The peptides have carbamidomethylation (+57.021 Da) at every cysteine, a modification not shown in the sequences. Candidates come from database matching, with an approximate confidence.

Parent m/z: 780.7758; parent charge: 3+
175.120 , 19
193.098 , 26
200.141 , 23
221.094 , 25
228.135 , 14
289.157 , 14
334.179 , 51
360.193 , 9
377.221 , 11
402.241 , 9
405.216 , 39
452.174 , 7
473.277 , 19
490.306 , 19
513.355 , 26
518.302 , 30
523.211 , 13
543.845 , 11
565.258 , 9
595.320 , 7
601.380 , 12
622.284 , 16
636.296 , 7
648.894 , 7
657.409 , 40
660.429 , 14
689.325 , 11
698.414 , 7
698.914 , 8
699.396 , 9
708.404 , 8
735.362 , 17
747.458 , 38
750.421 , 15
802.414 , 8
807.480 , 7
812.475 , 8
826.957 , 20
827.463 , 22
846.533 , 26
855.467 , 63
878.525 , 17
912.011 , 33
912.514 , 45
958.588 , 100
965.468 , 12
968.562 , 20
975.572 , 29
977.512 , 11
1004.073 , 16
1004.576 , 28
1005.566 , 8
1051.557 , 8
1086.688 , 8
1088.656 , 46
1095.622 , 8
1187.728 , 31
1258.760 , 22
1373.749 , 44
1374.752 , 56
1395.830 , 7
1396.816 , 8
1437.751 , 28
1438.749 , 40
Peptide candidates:
1) GYLALLGPCHAVLEVSFPLKR	secure
Molecular formula: C109H174N28O27S | Error: +9.9 ppm | Cleavages seen: 16 of 20
Marked peaks: [(175.120, "y1"), (193.098, "a2"), (200.141, "y3-NH3++"), (221.094, "b2"), (334.179, "b3"), (377.221, "a4"), (405.216, "b4"), (452.174, "internal-GPCH"), (490.306, "a5"), (513.355, "y4"), (518.302, "b5"), (565.258, "internal-PCHAV"), (660.429, "y5"), (698.414, "y12++"), (698.914, "y12++ 13C"), (747.458, "y6"), (826.957, "y14++"), (827.463, "y14++ 13C"), (846.533, "y7"), (855.467, "y15++"), (912.011, "y16++"), (912.514, "y16++ 13C"), (968.562, "y17++"), (975.572, "y8"), (1004.073, "y18++"), (1004.576, "y18++ 13C"), (1088.656, "y9"), (1187.728, "y10"), (1258.760, "y11"), (1395.830, "y12")]

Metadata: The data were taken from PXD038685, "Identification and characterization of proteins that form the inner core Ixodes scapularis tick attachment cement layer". The study's record names Ixodes scapularis and Oryctolagus cuniculus. Digest: trypsin. For these measurements the instrument was Q Exactive HF.